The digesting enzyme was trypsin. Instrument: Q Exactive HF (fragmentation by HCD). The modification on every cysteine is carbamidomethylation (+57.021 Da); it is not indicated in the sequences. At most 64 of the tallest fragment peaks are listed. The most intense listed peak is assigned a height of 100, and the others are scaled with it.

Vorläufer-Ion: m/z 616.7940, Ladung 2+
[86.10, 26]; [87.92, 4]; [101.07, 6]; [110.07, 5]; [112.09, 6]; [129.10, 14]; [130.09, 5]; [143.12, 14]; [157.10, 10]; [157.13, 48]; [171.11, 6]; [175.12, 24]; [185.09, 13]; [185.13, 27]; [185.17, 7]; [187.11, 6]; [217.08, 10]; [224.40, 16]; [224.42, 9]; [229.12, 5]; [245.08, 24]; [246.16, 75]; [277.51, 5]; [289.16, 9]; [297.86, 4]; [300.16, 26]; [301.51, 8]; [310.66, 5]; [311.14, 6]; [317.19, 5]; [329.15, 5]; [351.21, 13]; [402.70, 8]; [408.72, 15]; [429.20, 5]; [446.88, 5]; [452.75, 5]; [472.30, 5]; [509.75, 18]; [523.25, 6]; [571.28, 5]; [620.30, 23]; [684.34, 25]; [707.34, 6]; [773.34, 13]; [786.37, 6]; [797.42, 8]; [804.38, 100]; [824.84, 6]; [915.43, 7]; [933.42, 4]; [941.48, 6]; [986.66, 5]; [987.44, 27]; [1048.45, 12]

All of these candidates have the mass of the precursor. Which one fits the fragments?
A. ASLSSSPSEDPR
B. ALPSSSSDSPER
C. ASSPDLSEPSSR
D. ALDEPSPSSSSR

Candidate D.

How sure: 0.99
Matched peaks:
* 804.38 = y8
* 157.13 = a2
* 185.13 = b2
* 300.16 = b3
* 86.10 = immonium L/I
* 175.12 = y1
* 245.08 = int(DE)
* 620.30 = y6
* 185.09 = int(PS)
* 1048.45 = y10
* 157.10 = int(PS-CO)
* 217.08 = int(DE-CO)
* 402.70 = y8²⁺
* 915.43 = y9-H2O
* 523.25 = y5
* 707.34 = y7
* 786.37 = y8-H2O
* 112.09 = immonium R-NH3
* 310.66 = y6²⁺
* 429.20 = b4
* 933.42 = y9